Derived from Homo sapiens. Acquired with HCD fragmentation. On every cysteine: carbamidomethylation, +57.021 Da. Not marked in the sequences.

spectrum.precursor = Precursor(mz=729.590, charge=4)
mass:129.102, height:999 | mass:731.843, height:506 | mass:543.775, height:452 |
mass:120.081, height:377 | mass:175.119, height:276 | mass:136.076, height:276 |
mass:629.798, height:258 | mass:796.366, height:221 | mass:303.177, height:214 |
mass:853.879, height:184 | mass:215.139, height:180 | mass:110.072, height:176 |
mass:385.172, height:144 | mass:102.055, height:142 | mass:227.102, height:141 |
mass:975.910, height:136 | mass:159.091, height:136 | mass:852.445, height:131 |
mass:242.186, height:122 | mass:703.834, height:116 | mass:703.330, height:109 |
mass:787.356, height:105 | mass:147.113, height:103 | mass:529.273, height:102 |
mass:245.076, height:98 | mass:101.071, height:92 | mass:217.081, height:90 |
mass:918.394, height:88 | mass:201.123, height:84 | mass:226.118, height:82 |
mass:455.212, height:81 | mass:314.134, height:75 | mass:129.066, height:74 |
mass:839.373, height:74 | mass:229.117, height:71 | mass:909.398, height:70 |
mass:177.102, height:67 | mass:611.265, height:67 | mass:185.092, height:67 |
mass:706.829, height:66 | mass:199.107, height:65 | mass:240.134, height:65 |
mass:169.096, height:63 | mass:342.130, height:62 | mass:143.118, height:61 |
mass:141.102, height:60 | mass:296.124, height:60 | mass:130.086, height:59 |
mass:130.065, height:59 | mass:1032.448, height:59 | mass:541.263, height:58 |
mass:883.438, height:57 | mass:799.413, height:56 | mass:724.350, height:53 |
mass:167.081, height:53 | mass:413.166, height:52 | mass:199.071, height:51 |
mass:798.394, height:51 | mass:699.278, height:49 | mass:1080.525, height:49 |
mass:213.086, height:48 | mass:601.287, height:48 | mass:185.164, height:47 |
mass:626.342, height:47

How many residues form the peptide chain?
Length: 25 residues.

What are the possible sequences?
1. LKPSEAPELDEDEGFGDWSQRPEQR (confidence 0.99)

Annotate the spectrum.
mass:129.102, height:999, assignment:n/a | mass:731.843, height:506, assignment:y(12)^2 | mass:543.775, height:452, assignment:y(8)^2 |
mass:120.081, height:377, assignment:imm(F) | mass:175.119, height:276, assignment:y(1) | mass:136.076, height:276, assignment:n/a |
mass:629.798, height:258, assignment:y(10)^2 | mass:796.366, height:221, assignment:y(13)^2 | mass:303.177, height:214, assignment:y(2) |
mass:853.879, height:184, assignment:y(14)^2 | mass:215.139, height:180, assignment:n/a | mass:110.072, height:176, assignment:n/a |
mass:385.172, height:144, assignment:int(PSEA) | mass:102.055, height:142, assignment:imm(E) | mass:227.102, height:141, assignment:int(PE) |
mass:975.910, height:136, assignment:y(16)^2 | mass:159.091, height:136, assignment:imm(W) | mass:852.445, height:131, assignment:b(8) |
mass:242.186, height:122, assignment:b(2) | mass:703.834, height:116, assignment:y(11)^2 13C | mass:703.330, height:109, assignment:y(11)^2 |
mass:787.356, height:105, assignment:y(13)-H2O^2 | mass:147.113, height:103, assignment:n/a | mass:529.273, height:102, assignment:y(4) |
mass:245.076, height:98, assignment:int(DE) | mass:101.071, height:92, assignment:imm(Q) | mass:217.081, height:90, assignment:int(SE) |
mass:918.394, height:88, assignment:y(15)^2 | mass:201.123, height:84, assignment:int(LD-CO) | mass:226.118, height:82, assignment:n/a |
mass:455.212, height:81, assignment:int(PELD) | mass:314.134, height:75, assignment:int(PSE) | mass:129.066, height:74, assignment:n/a |
mass:839.373, height:74, assignment:n/a | mass:229.117, height:71, assignment:int(LD) | mass:909.398, height:70, assignment:y(15)-H2O^2 |
mass:177.102, height:67, assignment:n/a | mass:611.265, height:67, assignment:int(PSEAPE) | mass:185.092, height:67, assignment:int(PS) |
mass:706.829, height:66, assignment:n/a | mass:199.107, height:65, assignment:int(PE-CO) | mass:240.134, height:65, assignment:n/a |
mass:169.096, height:63, assignment:int(AP) | mass:342.130, height:62, assignment:n/a | mass:143.118, height:61, assignment:n/a |
mass:141.102, height:60, assignment:int(AP-CO) | mass:296.124, height:60, assignment:int(PSE-H2O) | mass:130.086, height:59, assignment:n/a |
mass:130.065, height:59, assignment:n/a | mass:1032.448, height:59, assignment:y(17)^2 | mass:541.263, height:58, assignment:n/a |
mass:883.438, height:57, assignment:y(7)-NH3 | mass:799.413, height:56, assignment:n/a | mass:724.350, height:53, assignment:n/a |
mass:167.081, height:53, assignment:int(PS-H2O) | mass:413.166, height:52, assignment:n/a | mass:199.071, height:51, assignment:int(SE-H2O) |
mass:798.394, height:51, assignment:n/a | mass:699.278, height:49, assignment:int(PELDED) | mass:1080.525, height:49, assignment:n/a |
mass:213.086, height:48, assignment:n/a | mass:601.287, height:48, assignment:y(9)^2 | mass:185.164, height:47, assignment:n/a |
mass:626.342, height:47, assignment:b(6)

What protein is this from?
Lymphocyte-specific protein 1 (LSP1, P33241), residues 67 to 91.

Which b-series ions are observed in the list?
b2, b6 and b8.